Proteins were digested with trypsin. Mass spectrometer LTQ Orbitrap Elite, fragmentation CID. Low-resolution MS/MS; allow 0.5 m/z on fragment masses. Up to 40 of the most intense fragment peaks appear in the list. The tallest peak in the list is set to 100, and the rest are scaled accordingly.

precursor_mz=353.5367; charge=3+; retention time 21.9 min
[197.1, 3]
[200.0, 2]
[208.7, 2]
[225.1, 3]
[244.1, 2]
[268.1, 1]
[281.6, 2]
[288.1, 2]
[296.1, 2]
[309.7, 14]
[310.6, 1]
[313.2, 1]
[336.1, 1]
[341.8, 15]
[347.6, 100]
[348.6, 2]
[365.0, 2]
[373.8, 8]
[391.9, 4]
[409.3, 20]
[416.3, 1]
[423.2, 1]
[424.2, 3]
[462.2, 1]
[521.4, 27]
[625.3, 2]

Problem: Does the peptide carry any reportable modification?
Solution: None.

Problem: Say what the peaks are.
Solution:
* 208.7 = y_3^2 +KIR
* 309.7 = y_5^2 +SD
* 373.8 = y_6^2 +Q
* 409.3 = y_7^2 +A
* 225.1 = b_2-17
* 296.1 = b_3-17
* 424.2 = b_4-17
* 347.6 = p-18^3

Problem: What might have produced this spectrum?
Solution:
1) QLAQSDKIR, very strong

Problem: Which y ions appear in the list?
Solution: y3, y5, y6 and y7.

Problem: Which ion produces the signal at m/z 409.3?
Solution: mz=409.3; ion=y_7^2; description=the last 7 residues (AQSDKIR), charge 2+